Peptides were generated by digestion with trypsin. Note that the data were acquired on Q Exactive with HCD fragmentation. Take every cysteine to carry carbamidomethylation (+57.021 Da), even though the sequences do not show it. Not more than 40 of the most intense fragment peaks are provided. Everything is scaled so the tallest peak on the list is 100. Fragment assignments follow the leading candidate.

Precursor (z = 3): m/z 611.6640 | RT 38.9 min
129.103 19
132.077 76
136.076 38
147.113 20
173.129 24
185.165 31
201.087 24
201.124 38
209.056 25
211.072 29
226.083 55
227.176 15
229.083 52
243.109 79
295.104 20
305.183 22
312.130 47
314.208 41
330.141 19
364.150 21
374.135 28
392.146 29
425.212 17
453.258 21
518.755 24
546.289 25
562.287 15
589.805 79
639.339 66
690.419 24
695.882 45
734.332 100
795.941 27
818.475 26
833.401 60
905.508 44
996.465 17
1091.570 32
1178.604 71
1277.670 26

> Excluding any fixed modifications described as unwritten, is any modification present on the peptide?
No reportable modification.

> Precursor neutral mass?
First m/z − 1.00728, then × 3: 1831.970 Da.

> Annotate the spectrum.
y1 +K = 147.113 | y3 +SA = 305.183 | y7 = 690.419 | y9 +GA = 818.475 | y10 +S = 905.508 | y10^2+ = 453.258 | y12 +GE = 1091.570 | y12^2+ = 546.289 | y13 +S = 1178.604 | y13^2+ = 589.805 | y14 +V = 1277.670 | y14^2+ = 639.339 | y15^2+ +I = 695.882 | y17^2+ +SI = 795.941 | b2 +NQ = 243.109 | b3 +S = 330.141 | y1-H2O = 129.103 | y2-NH3 = 201.124 | b2-NH3 = 226.083 | b3-H2O = 312.130 | b4-H2O = 425.212 | int II = 227.176 | int SII = 314.208

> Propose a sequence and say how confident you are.
#1 NQSIIVSGESGAGKTVSAK (almost certain, 99%)

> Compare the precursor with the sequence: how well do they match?
Theory gives m/z 611.6619; the error is then +3.4 ppm.

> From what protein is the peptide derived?
Unconventional myosin-Va (MYO5A, Q9Y4I1, Homo sapiens), residues 156 to 174 (other genes whose proteins hold it: 3).